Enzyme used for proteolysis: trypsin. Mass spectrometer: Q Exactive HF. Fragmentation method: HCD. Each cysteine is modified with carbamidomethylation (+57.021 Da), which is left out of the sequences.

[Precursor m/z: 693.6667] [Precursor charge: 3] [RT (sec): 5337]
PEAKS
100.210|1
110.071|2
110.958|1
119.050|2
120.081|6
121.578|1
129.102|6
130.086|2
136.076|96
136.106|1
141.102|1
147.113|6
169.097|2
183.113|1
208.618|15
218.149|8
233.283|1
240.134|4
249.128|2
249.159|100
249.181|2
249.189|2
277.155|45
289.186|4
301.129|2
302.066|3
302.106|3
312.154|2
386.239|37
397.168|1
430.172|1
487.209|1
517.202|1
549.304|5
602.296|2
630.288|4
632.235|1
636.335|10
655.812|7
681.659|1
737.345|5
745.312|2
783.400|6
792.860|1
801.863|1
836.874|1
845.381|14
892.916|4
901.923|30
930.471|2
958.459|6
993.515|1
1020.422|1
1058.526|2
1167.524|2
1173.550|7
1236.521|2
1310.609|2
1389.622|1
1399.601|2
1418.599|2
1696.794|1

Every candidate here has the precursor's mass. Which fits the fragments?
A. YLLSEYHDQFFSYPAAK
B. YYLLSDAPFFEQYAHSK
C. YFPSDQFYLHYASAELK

(A)
Series b and y, matched ions: 18 for A, 2 for B and 2 for C.

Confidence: 0.99
Peak labels: 110.071 [imm. H]; 120.081 [imm. F]; 129.102 [y1-H2O]; 130.086 [y1-NH3]; 136.076 [imm. Y]; 141.102 [internal PA-CO]; 147.113 [y1]; 169.097 [internal PA]; 218.149 [y2]; 240.134 [internal PAA]; 249.159 [a2]; 277.155 [b2]; 289.186 [y3]; 301.129 [internal YH]; 386.239 [y4]; 430.172 [internal EYH]; 517.202 [internal SEYH]; 549.304 [y5]; 636.335 [y6]; 655.812 [y11++]; 737.345 [y12++]; 783.400 [y7]; 792.860 [y13-H2O++]; 801.863 [y13++]; 836.874 [y14-NH3++]; 845.381 [y14++]; 892.916 [y15-H2O++]; 901.923 [y15++]; 930.471 [y8]; 958.459 [y16++]; 1058.526 [y9]; 1173.550 [y10]; 1310.609 [y11]